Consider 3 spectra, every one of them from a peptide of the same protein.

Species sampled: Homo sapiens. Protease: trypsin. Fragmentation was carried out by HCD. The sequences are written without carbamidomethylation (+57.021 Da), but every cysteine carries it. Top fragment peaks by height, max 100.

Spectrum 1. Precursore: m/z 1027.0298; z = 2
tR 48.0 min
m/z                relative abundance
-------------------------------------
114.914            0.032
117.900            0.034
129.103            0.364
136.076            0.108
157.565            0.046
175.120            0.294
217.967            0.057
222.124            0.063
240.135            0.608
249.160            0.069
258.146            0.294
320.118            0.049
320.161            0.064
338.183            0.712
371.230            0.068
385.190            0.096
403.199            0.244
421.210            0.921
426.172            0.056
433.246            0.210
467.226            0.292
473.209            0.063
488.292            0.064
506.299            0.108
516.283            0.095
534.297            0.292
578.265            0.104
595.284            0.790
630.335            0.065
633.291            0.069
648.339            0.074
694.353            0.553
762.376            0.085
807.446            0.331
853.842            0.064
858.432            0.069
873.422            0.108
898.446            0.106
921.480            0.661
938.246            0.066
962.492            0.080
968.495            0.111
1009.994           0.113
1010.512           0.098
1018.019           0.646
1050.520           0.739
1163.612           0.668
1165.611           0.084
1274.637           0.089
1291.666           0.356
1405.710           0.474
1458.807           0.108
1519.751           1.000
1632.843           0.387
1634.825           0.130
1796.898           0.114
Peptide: EKYINNQLENLVQEYR
Confidence in the match: 99%
Could also be: none
Fragment assignments: 136.076: imm(Y) | 175.120: y1 | 240.135: b2-H2O | 258.146: b2 | 338.183: y2 | 403.199: b3-H2O | 421.210: b3 | 467.226: y3 | 506.299: a4 | 516.283: b4-H2O | 534.297: b4 | 578.265: y4-NH3 | 595.284: y4 | 630.335: b5-H2O | 648.339: b5 | 694.353: y5 | 762.376: b6 | 807.446: y6 | 858.432: b14++ | 873.422: b7-NH3 | 898.446: y14++ | 921.480: y7 | 962.492: y15++ | 1018.019: precursor-H2O++ | 1050.520: y8 | 1163.612: y9 | 1274.637: y10-NH3 | 1291.666: y10 | 1405.710: y11 | 1519.751: y12 | 1632.843: y13

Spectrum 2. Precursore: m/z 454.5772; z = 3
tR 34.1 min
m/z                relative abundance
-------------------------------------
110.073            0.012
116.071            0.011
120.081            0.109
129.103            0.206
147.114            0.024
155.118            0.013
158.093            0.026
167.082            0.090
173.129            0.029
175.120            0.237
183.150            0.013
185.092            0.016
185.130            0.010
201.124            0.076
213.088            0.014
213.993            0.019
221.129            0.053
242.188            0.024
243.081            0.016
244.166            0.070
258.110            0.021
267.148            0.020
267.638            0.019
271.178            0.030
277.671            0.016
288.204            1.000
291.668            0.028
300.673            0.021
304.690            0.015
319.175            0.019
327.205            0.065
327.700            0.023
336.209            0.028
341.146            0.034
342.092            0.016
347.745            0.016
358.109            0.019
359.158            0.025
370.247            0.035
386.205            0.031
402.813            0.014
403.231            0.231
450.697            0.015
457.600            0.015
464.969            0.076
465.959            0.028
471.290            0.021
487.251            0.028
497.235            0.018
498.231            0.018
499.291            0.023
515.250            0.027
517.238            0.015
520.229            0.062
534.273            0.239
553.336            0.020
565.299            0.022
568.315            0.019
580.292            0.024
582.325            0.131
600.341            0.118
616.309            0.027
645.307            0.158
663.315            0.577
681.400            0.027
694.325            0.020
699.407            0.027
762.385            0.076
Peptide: LKQETVEMDIR
Confidence in the match: 98%
Could also be: none
Fragment assignments: 158.093: y1-NH3 | 173.129: int. TV-CO | 175.120: y1 | 201.124: int. TV | 242.188: b2 | 258.110: int. QE | 267.638: y4++ | 271.178: y2-NH3 | 288.204: y2 | 291.668: b5-H2O++ | 300.673: b5++ | 341.146: int. QET-H2O | 359.158: int. QET | 370.247: b3 | 386.205: y3-NH3 | 403.231: y3 | 487.251: int. KQET | 499.291: b4 | 534.273: y4 | 582.325: b5-H2O | 600.341: b5 | 616.309: y10-NH3++ | 645.307: y5-H2O | 663.315: y5 | 681.400: b6-H2O | 699.407: b6 | 762.385: y6

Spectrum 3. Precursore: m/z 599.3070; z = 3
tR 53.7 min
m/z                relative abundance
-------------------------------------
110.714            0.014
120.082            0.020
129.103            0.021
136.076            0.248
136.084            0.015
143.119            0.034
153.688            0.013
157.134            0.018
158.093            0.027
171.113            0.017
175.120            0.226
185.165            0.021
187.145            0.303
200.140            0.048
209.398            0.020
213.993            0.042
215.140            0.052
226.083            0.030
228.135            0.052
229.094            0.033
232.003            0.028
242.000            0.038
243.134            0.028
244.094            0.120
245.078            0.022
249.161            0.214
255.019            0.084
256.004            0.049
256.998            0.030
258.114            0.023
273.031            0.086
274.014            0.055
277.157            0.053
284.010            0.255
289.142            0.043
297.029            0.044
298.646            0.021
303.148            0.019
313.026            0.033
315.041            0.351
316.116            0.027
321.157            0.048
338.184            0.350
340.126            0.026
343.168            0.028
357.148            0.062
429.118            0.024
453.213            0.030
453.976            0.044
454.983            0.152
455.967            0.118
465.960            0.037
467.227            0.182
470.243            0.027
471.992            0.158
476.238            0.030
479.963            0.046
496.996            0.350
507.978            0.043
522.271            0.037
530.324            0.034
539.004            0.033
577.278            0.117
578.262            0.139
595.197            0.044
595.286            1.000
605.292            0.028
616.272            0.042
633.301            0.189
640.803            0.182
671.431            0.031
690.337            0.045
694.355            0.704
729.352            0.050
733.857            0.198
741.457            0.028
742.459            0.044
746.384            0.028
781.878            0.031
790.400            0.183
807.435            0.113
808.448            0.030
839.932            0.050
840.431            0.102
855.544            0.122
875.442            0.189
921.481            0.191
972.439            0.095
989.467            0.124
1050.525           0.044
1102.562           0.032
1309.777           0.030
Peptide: YINNQLENLVQEYR
Confidence in the match: 99%
Could also be: none
Fragment assignments: 136.076: imm(Y) | 158.093: y1-NH3 | 175.120: y1 | 200.140: int. IN-CO | 215.140: int. LE-CO | 226.083: int. EN-H2O | 228.135: int. IN | 229.094: int. NN | 243.134: int. LE | 244.094: int. EN | 249.161: a2 | 277.157: b2 | 289.142: y4-H2O++ | 321.157: y2-NH3 | 338.184: y2 | 467.227: y3 | 577.278: y4-H2O | 578.262: y4-NH3 | 595.286: y4 | 616.272: b5-NH3 | 633.301: b5 | 694.355: y5 | 729.352: b6-NH3 | 746.384: b6 | 807.435: y6 | 921.481: y7 | 972.439: b8-NH3 | 989.467: b8 | 1050.525: y8 | 1102.562: b9

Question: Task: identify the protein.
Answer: Intraflagellar transport protein 57 homolog (IFT57, Q9NWB7).

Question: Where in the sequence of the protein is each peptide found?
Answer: EKYINNQLENLVQEYR (304-319), YINNQLENLVQEYR (306-319), LKQETVEMDIR (383-393).

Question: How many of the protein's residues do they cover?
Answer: 6% of the sequence (27 out of 429 residues).